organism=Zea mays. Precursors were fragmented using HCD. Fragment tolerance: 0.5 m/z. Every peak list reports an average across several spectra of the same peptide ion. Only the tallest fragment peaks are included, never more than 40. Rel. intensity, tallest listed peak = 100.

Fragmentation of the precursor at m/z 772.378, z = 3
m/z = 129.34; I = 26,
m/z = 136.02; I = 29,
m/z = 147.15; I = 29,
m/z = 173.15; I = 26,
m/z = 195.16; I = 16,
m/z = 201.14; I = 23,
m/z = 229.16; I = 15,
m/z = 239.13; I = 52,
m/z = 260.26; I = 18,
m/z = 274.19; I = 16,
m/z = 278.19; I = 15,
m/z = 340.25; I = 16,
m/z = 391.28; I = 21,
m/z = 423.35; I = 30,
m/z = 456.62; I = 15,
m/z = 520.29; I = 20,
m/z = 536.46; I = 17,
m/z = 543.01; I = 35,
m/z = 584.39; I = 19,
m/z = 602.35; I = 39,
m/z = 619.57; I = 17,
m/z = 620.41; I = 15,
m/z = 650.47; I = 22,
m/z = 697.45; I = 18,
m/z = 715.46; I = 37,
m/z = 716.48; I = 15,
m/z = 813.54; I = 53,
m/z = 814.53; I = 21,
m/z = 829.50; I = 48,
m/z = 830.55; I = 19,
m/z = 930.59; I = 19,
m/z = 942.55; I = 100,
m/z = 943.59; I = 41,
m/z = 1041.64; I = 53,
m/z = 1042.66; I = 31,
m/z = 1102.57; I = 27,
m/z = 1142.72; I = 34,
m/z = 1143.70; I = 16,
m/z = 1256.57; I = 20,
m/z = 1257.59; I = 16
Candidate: THTFDLNTGDATVEYNLYIK
Match confidence: 99%
Modified residues: none
Calculated mass: 2314.1117 Da
Share of listed intensity explained: 79%
Order not fixed by the main ion series: T1-H2, F4-D5, G9-D10
What each peak is:
942.55	y7
1041.64	y8
813.54	y6
239.13	b2
829.50	b7
943.59	y7 M+1
602.35	b5
715.46	b6
543.01	b10-18^2
1142.72	y9
1042.66	y8 M+1
423.35	y3
136.02	Imm-Y
147.15	y1
1102.57	b10
650.47	y5
814.53	y6 M+1
1256.57	b12-18
830.55	b7 M+1
584.39	b5-18
930.59	b8
260.26	y2
697.45	b6-18
536.46	y4
1143.70	y9 M+1
1257.59	b12-18 M+1
340.25	b3
716.48	b6 M+1